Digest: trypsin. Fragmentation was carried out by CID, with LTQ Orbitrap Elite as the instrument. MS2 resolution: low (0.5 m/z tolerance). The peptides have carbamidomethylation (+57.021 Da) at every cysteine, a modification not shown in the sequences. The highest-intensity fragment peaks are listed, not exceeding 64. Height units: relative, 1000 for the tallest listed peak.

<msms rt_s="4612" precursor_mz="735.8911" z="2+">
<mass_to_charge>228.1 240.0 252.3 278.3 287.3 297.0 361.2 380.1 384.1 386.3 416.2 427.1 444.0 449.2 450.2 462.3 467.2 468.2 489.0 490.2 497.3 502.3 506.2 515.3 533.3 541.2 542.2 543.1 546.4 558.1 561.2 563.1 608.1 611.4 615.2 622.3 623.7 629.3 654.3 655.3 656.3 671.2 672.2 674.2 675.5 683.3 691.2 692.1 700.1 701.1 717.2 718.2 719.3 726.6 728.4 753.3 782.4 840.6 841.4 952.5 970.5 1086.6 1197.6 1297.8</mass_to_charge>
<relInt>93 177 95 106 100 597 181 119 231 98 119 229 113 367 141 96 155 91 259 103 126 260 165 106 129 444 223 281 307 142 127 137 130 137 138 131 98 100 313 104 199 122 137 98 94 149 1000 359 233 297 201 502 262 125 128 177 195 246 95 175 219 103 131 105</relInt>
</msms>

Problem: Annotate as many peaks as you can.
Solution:
  444.0 y3
  558.1 y4
  240.0 b2
  297.0 b3
  384.1 b4
  701.1 b7
  427.1 y3-NH3
  541.2 y4-NH3
  654.3 y5-NH3
  467.2 b5-H2O
  683.3 b7-H2O
  655.3 y5-NH3 isotope

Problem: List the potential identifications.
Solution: [Gln->pyro-Glu]-QQGSTESVLNLRR, 99%

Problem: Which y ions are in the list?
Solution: y3 and y4.

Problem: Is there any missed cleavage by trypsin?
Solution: Cleavage did not occur after R12; the total is 1.

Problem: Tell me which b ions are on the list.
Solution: b2, b3, b4 and b7.